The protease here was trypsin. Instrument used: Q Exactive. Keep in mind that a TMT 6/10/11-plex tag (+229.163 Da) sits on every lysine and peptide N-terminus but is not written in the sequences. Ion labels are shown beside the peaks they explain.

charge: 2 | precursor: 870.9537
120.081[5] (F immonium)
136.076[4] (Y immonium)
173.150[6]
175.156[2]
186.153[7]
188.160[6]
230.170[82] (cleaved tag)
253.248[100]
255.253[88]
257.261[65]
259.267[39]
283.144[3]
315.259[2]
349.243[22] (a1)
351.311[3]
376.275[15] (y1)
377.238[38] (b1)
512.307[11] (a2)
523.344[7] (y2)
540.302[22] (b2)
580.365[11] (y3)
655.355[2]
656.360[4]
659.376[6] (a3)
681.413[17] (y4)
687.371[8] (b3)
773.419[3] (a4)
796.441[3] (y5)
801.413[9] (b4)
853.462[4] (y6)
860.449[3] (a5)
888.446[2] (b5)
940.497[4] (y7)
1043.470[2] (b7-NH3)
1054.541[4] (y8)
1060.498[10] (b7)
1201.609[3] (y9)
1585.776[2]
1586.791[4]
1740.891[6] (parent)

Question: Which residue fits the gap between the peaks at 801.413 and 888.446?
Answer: It works out to 87.033, which fits serine (S) (residue mass 87.032).

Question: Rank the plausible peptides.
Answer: FYFNSGDTGFK - 99%

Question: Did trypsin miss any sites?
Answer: No.